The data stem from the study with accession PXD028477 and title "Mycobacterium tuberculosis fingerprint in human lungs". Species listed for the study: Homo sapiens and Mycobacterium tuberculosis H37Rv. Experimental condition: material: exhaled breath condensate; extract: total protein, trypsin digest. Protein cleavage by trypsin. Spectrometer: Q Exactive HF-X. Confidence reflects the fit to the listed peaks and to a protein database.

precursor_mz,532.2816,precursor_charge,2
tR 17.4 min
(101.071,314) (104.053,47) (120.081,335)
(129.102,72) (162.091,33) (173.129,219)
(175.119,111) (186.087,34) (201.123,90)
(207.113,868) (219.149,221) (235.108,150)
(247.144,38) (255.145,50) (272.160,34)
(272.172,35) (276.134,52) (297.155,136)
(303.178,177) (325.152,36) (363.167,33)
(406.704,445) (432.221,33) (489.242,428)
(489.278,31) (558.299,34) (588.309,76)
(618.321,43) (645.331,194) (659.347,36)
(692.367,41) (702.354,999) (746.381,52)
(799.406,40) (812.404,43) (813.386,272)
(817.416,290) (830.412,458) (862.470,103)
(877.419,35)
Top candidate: FVGTTSQAPR
Confidence: 99%
Molecular formula: C46H74N14O15 | Share of listed intensity explained: 22% | Bonds covered: 5 of 9 | Observed mass: 1062.549 Da
Identified fragments: 120.081: immonium F, 101.071: immonium Q, 817.416: y_8, 219.149: a_2, 175.119: y_1, 255.145: y_2-NH3, 799.406: y_8-H2O, 247.144: b_2, 659.347: y_6, 272.172: y_2, 558.299: y_5
Likely interfering peptide: STMQELNSR, 2+, precursor 533.25. Ions: 489.278: y_4, 618.321: y_5, 746.381: y_6, 877.419: y_7